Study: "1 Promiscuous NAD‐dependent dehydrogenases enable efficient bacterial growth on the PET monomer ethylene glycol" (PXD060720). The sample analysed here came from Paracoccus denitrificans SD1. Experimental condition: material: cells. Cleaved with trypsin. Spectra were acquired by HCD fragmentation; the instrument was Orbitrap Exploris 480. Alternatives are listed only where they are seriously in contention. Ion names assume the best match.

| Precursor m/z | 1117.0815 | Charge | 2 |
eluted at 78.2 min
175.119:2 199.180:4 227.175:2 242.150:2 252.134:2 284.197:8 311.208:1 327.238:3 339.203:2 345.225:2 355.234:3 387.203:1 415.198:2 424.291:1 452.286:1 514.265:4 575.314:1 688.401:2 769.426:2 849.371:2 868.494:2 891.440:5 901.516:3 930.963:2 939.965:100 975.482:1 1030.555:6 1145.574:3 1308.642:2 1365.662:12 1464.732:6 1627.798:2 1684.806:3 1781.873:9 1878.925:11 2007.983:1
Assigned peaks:
m/z 175.119: y1
m/z 199.180: a2
m/z 227.175: b2
m/z 242.150: IGA internal
m/z 252.134: PPG internal
m/z 284.197: b3
m/z 327.238: a4
m/z 339.203: IGAP internal
m/z 345.225: y3
m/z 355.234: b4
m/z 415.198: PPGY internal
m/z 424.291: a5
m/z 452.286: b5
m/z 514.265: PPGYV internal
m/z 575.314: y5
m/z 688.401: y6
m/z 769.426: b8
m/z 868.494: b9
m/z 891.440: y17++
m/z 901.516: y9
m/z 930.963: y18-H2O++
m/z 939.965: y18++
m/z 975.482: y19++
m/z 1030.555: y10
m/z 1145.574: y11
m/z 1308.642: y12
m/z 1365.662: y13
m/z 1464.732: y14
m/z 1627.798: y15
m/z 1684.806: y16
m/z 1781.873: y17
m/z 1878.925: y18
Putative peptide: LIGAPPGYVGYDEGGVLTEAVR [very strong]
PTMs: none
Error: +2.6 ppm
Intensity explained: 97%
Bonds covered: 16 of 21
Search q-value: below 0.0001
From protein: Chaperone protein ClpB (clpB, A1AY35)